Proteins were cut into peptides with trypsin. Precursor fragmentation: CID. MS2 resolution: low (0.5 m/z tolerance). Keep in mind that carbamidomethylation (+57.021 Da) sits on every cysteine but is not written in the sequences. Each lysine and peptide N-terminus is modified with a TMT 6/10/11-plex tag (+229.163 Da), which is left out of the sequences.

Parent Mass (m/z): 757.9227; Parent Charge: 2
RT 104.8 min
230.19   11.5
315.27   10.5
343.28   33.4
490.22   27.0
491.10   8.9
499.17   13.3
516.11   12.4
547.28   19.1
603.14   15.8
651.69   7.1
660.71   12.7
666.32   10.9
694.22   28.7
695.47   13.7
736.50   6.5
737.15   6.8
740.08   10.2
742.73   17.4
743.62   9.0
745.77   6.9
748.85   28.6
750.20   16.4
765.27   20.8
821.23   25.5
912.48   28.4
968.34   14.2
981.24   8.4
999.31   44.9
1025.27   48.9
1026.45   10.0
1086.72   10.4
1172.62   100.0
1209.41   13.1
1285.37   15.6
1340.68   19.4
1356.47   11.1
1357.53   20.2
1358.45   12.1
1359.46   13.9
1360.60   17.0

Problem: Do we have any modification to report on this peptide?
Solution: No.

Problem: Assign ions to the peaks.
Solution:
| m/z | ion |
|---|---|
| 1172.62 | y10 |
| 1025.27 | y9 |
| 999.31 | b7 |
| 343.28 | b1 |
| 694.22 | b4 |
| 748.85 | precursor-H2O^2+ |
| 912.48 | b6 |
| 490.22 | b2 |
| 821.23 | y7 |
| 765.27 | b5 |
| 1340.68 | b10 |
| 547.28 | b3 |
| 750.20 | y6 |
| 603.14 | y5 |
| 968.34 | y8 |
| 499.17 | y4-NH3 |
| 1209.41 | b9 |
| 516.11 | y4 |
| 666.32 | a4 |
| 315.27 | a1 |
| 1026.45 | y9 13C |
| 491.10 | b2 13C |
| 981.24 | b7-H2O |
| 737.15 | a5 |

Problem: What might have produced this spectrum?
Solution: LFGFAFSPLMR, confident, 99%

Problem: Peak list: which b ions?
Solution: b1, b2, b3, b4, b5, b6, b7, b9 and b10.

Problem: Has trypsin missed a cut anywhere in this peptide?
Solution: No missed cleavages.